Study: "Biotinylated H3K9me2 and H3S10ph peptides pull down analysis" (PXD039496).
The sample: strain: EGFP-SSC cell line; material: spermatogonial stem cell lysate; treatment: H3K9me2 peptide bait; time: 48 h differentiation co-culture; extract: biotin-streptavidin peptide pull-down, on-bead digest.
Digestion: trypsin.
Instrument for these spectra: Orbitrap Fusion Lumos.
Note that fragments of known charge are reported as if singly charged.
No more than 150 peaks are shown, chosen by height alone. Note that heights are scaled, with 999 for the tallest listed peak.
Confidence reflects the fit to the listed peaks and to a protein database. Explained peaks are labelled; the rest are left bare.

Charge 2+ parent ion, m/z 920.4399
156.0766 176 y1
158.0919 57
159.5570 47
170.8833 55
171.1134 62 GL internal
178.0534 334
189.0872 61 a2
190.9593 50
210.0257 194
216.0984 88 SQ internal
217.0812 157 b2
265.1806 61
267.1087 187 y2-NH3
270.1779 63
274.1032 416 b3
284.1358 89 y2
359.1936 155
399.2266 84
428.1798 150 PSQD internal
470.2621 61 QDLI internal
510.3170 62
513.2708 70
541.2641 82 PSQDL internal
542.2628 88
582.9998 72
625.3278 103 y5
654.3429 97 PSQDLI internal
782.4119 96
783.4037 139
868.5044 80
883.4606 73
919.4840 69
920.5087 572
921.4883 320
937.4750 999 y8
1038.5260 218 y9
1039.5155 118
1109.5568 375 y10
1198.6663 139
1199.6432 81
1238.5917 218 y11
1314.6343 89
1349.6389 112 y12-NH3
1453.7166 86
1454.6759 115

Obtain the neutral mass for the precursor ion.
1838.865 Da, i.e. (m/z − 1.00728) × 2.

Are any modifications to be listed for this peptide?
No modification to report.

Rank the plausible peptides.
SEGLSQEATPSQDLIQH
Chance of being right: 99%

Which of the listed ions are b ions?
b2 and b3.

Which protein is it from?
Ubiquitin carboxyl-terminal hydrolase 36 (Usp36, B1AQJ2), residues 899 to 915.

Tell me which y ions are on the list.
y1, y2, y5, y8, y9, y10 and y11.

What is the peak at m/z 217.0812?
You are looking at b2 at m/z 217.0812, which corresponds to the first 2 residues (SE), charge 1+.